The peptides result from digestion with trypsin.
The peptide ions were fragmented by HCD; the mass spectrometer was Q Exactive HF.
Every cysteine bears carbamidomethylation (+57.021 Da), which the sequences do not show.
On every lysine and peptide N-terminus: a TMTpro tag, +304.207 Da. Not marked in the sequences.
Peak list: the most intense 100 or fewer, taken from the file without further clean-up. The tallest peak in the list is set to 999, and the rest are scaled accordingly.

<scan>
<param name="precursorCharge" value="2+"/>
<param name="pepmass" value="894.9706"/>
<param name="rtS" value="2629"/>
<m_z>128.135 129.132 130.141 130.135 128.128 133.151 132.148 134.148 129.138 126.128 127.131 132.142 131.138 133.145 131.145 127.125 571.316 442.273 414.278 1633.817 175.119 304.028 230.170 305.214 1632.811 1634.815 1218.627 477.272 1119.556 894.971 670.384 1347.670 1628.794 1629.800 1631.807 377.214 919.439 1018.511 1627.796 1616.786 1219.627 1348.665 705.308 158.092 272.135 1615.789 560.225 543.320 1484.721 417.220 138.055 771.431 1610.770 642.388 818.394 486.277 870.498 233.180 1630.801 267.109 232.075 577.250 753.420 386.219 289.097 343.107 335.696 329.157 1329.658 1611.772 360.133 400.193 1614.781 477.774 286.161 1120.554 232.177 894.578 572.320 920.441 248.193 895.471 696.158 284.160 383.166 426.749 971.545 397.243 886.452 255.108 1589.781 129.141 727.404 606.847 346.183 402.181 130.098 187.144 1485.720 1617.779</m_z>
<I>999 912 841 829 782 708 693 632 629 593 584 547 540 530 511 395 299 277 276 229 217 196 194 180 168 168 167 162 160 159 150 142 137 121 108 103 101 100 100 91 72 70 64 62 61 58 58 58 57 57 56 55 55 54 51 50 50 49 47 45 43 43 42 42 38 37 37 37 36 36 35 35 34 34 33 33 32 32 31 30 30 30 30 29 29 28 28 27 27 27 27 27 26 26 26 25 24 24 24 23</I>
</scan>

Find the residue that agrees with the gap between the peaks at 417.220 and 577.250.
The residue matching the gap of 160.030 is cysteine (C) with carbamidomethylation, residue mass 160.031.

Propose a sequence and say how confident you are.
HEVTVTLQCAGNR
How sure: 0.99

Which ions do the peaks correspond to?
| m/z | ion |
|---|---|
| 175.12 | y1 |
| 346.18 | y3 |
| 417.22 | y4 |
| 577.25 | y5 |
| 705.31 | y6 |
| 818.39 | y7 |
| 919.44 | y8 |
| 1018.51 | y9 |
| 1119.56 | y10 |
| 1218.63 | y11 |
| 1347.67 | y12 |
| 442.27 | b1 |
| 571.32 | b2 |
| 670.38 | b3 |
| 771.43 | b4 |
| 870.50 | b5 |
| 971.55 | b6 |
| 486.28 | b6++ |
| 606.85 | b8++ |
| 158.09 | y1-NH3 |
| 272.14 | y2-NH3 |
| 329.16 | y3-NH3 |
| 400.19 | y4-NH3 |
| 560.23 | y5-NH3 |
| 1329.66 | y12-H2O |
| 753.42 | b4-H2O |
| 477.27 | b6-H2O++ |
| 414.28 | a1 |
| 543.32 | a2 |
| 642.39 | a3 |
| 886.45 | precursor-NH3++ |
| 894.97 | precursor++ |
| 232.08 | internal CA |
| 289.10 | internal QC |
| 360.13 | internal QCA |
| 402.18 | internal LQC |
| 305.21 | whole tag |
| 126.13 | tag reporter |
| 127.13 | tag reporter |
| 127.13 | tag reporter |
| 128.13 | tag reporter |
| 128.14 | tag reporter |
| 129.13 | tag reporter |
| 129.14 | tag reporter |
| 129.14 | tag reporter |
| 130.14 | tag reporter |
| 130.14 | tag reporter |
| 131.14 | tag reporter |
| 131.15 | tag reporter |
| 132.14 | tag reporter |
| 132.15 | tag reporter |
| 133.15 | tag reporter |
| 133.15 | tag reporter |
| 134.15 | tag reporter |
| 477.77 | b6-H2O++ M+1 |
| 572.32 | b2 M+1 |
| 895.47 | precursor++ M+1 |
| 920.44 | y8 M+1 |
| 1120.55 | y10 M+1 |
| 1219.63 | y11 M+1 |
| 1348.67 | y12 M+1 |

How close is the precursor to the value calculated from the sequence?
Calculation gives m/z 894.9709, hence an error of -0.4 ppm.

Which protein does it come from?
Sulfite oxidase, mitochondrial (Suox, Q07116), residues 257 to 269.

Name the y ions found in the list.
y1, y3, y4, y5, y6, y7, y8, y9, y10, y11 and y12.

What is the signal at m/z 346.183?
The ion observed at m/z 346.183 is y3. It represents the last 3 residues (GNR), charge 1+.